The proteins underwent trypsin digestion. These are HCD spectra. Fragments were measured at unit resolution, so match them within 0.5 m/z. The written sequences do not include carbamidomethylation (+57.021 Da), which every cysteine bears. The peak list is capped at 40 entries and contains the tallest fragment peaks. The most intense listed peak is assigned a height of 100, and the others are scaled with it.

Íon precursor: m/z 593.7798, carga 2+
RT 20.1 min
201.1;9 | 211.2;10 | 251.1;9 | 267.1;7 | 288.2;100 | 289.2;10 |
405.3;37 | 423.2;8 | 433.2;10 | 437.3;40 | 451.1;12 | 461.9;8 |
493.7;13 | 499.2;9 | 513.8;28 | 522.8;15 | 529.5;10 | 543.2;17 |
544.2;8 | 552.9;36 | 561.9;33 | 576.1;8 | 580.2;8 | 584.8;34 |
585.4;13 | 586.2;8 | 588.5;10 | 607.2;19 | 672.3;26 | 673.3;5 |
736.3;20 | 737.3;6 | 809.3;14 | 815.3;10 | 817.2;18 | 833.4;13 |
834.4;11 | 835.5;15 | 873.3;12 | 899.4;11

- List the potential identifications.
  EALHEGM[Oxidation]DLR
Match probability: 0.99

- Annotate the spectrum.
  b(2) (201.1) | y(2) (288.2) | a(4) (423.2) | b(4)-H2O (433.2) | y(7)++ (437.3) | b(4) (451.1) | y(8)++ (493.7) | y(9)++ (529.5) | b(5) (580.2) | precursor-H2O++ (584.8) | y(5) (607.2) | y(6) (736.3) | y(6) isotope (737.3) | y(7) (873.3) | b(8) (899.4)